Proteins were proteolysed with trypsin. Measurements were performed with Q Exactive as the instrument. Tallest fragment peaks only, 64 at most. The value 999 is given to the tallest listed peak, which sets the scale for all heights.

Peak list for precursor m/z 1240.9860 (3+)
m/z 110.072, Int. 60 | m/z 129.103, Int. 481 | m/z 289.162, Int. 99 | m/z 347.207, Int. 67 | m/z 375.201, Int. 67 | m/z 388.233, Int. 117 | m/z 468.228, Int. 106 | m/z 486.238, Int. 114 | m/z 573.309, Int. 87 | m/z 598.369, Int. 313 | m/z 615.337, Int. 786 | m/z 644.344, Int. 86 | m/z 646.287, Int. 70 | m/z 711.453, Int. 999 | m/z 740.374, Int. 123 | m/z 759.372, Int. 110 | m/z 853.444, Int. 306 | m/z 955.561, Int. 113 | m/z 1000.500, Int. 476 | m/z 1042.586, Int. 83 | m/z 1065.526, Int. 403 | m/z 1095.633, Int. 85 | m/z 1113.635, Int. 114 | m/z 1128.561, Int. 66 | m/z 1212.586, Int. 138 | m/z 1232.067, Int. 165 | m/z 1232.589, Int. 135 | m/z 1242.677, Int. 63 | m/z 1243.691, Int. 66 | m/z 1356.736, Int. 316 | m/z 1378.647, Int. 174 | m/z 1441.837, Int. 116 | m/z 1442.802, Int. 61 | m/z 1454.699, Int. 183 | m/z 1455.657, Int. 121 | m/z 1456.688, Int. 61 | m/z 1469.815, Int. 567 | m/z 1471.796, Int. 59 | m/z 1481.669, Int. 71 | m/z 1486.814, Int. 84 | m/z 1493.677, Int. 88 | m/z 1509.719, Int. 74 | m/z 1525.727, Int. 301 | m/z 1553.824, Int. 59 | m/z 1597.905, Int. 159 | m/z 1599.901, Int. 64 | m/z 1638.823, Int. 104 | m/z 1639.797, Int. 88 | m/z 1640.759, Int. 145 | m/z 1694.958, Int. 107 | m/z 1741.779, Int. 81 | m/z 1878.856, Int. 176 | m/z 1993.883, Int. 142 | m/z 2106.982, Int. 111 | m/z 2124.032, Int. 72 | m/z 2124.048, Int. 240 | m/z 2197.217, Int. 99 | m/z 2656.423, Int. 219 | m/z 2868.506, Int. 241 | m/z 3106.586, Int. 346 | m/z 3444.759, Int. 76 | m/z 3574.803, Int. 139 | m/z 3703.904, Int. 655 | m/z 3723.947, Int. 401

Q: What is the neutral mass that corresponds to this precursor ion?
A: Computed: 3719.936 Da. Method: (m/z − 1.00728) × 3.

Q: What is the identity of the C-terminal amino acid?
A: That is lysine (K).

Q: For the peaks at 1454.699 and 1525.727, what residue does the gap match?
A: That is a gap of 71.028, so it matches alanine (A) (residue mass 71.037).

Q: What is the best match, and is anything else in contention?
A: RNITILPFSAENIKPGMTVIAGNAFPDTHPEIEK
Certainty: 99%

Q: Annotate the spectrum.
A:
- 110.07: Imm-H
- 129.10: y1-H2O+
- 486.24: internal-PGMTV
- 598.37: b5+
- 615.34: y5+
- 646.29: internal-PFSAEN
- 711.45: b6+
- 853.44: y7+
- 955.56: b8+
- 1042.59: b9+
- 1065.53: y9+
- 1095.63: b10-H2O+
- 1113.64: b10+
- 1212.59: y10+
- 1242.68: b11+
- 1243.69: b11+ isotope
- 1356.74: b12+
- 1454.70: y13+
- 1469.82: b13+
- 1525.73: y14+
- 1553.82: b29++
- 1597.91: b14+
- 1638.82: y15+
- 1694.96: b15+
- 2106.98: y20-NH3+
- 2124.05: y20+
- 2656.42: b25+
- 2868.51: b27+
- 3106.59: b29+
- 3574.80: b33+

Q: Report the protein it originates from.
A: UDP-N-acetylmuramate--L-alanine ligase (murC, P40778), residues 46 to 79.

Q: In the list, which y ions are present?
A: y5, y7, y9, y10, y13, y14, y15 and y20.